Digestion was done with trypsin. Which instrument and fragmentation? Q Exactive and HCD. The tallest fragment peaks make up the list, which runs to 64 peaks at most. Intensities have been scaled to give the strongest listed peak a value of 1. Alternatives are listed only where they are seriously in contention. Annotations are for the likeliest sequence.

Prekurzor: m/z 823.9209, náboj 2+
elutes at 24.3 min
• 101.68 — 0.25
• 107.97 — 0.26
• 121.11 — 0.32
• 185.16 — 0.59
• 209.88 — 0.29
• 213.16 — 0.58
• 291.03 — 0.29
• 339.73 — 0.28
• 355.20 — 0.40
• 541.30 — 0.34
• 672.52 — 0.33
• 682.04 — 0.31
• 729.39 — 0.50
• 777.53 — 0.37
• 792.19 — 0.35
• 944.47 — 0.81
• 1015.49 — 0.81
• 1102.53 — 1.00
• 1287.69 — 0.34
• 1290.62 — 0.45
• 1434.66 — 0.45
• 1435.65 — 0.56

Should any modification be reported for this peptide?
Yes. What should be reported: a heavy SILAC label on R17.

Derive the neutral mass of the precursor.
Multiplying (m/z − 1.00728) by 2 gives a neutral mass of 1645.827 Da.

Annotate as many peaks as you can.
a2 = 185.16, b2 = 213.16, y3 = 355.20, y5 = 541.30, y7 = 729.39, y9 = 944.47, y10 = 1015.49, y11 = 1102.53, y13 = 1290.62, y15 = 1434.66, y15 iso1 = 1435.65

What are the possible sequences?
VLGSSTSATNSTSVSSR[Label:13C(6)]
ID confidence: 99%

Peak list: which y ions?
y3, y5, y7, y9, y10, y11, y13 and y15.